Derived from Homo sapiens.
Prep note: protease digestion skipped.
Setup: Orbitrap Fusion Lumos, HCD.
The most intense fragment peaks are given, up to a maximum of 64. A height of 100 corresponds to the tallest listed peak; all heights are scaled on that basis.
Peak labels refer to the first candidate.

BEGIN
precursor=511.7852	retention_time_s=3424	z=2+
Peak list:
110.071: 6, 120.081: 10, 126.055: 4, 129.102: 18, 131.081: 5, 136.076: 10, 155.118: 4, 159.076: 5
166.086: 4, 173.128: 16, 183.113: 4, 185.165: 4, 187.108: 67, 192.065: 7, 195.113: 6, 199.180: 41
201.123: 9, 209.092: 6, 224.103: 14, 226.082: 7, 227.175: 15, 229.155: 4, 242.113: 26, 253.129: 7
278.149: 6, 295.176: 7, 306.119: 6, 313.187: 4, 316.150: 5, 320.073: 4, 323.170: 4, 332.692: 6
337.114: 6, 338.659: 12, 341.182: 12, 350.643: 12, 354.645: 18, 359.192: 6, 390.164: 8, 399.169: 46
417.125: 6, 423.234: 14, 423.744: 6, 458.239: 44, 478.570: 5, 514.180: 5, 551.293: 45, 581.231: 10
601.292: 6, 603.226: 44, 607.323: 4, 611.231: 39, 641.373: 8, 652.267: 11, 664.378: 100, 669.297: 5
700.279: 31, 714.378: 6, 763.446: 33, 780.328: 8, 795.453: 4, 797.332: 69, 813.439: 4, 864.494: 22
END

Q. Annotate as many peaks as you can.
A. 166.086 = y1 +F, 423.234 = y3 +TR, 551.293 = y4 +Q, 664.378 = y5 +I, 332.692 = y5²⁺, 763.446 = y6 +V, 864.494 = y7 +T, 159.076 = b2 +GT, 359.192 = b4 +TV, 423.744 = y7-H2O²⁺, 242.113 = b3-H2O, 341.182 = b4-H2O, 131.081 = a2, 120.081 = F immonium

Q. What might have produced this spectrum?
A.
1. GTTVIQTRF | 99%

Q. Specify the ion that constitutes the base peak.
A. That peak, m/z 664.378, is y5: the last 5 residues (IQTRF), charge 1+.

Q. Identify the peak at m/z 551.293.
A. For m/z 551.293, the assignment is y4: the last 4 residues (QTRF), charge 1+.